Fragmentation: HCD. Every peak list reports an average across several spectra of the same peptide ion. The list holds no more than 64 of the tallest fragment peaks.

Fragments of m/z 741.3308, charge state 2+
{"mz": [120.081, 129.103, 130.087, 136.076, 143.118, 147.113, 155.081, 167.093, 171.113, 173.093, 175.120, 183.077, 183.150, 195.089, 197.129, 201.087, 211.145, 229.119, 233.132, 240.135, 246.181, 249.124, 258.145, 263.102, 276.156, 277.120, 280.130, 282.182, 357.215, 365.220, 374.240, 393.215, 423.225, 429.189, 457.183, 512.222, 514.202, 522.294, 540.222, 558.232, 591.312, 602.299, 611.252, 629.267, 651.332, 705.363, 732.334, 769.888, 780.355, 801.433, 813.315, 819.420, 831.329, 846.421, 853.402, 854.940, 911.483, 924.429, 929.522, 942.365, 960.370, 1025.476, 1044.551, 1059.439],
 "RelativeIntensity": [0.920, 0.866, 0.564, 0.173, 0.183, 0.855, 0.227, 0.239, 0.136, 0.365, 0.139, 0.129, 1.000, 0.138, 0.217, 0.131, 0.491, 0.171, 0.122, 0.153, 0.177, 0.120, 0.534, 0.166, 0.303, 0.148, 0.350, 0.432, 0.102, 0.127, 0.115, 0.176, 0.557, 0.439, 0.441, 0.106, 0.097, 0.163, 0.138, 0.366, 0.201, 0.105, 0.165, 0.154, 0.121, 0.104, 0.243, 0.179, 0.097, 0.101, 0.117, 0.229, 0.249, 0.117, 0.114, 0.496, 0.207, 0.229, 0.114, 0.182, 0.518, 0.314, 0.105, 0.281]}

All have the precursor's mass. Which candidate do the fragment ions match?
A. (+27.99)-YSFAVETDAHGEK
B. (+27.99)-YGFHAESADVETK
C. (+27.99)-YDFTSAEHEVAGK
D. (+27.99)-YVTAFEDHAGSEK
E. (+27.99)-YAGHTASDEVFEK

(+27.99)-YAGHTASDEVFEK (E).

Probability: 0.99
Labelled peaks:
* 120.081 = immonium F
* 129.103 = y1-H2O
* 130.087 = y1-NH3
* 136.076 = immonium Y
* 147.113 = y1
* 155.081 = int(TA-H2O)
* 167.093 = int(GH-CO)
* 173.093 = int(TA)
* 195.089 = int(GH)
* 229.119 = int(EV)
* 249.124 = int(FE-CO)
* 258.145 = y2-H2O
* 263.102 = b2
* 276.156 = y2
* 277.120 = int(FE)
* 423.225 = y3
* 429.189 = a4
* 457.183 = b4
* 522.294 = y4
* 540.222 = b5-H2O
* 558.232 = b5
* 611.252 = b6-H2O
* 629.267 = b6
* 651.332 = y5
* 732.334 = p-H2O²⁺
* 813.315 = b8-H2O
* 831.329 = b8
* 853.402 = y7
* 924.429 = y8
* 942.365 = b9-H2O
* 960.370 = b9
* 1025.476 = y9
* 1059.439 = b10